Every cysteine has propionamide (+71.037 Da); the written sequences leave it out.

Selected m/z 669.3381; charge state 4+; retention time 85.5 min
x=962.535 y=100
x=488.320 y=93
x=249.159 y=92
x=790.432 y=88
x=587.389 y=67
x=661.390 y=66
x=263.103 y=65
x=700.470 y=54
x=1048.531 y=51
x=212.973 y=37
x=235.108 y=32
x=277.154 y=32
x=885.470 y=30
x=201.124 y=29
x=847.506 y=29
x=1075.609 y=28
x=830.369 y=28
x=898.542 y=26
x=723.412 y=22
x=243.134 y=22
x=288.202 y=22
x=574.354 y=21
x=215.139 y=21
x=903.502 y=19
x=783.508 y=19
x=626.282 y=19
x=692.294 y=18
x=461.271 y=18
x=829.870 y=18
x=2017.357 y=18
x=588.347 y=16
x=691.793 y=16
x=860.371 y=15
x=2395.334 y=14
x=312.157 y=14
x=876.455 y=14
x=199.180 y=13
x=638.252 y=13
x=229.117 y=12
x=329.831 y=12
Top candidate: YITGTDM(ox)LDM(ox)KLEDILESINSIK [90%]
Modified residues: oxidation on M7 and oxidation on M10; Molecular formula: C115H192N26O42S2; Theoretical neutral mass: 2673.3129 Da; Share of listed intensity explained: 29%; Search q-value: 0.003; Protein: Transmembrane emp24 domain-containing protein 5 (TMED5, Q2KJ84); Protein positions: 139-161; Protein's organism: Bos taurus; Precursor neutral mass: 2673.323 Da
Peaks accounted for: 461.271 = y4, 574.354 = y5, 661.390 = y6, 790.432 = y7, 903.502 = y8, 277.154 = b2, 829.870 = b14++, 249.159 = a2, 830.369 = b14++ 13C

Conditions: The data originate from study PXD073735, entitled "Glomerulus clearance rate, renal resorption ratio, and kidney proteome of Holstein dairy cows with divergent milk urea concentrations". Sample source (organism): Bos taurus. Sample conditions: strain: German Holstein; material: kidney cortex and medulla; medium: total mixed ration, 15% crude protein. Enzymatic digestion was performed using trypsin. Spectrometer: Q Exactive HF.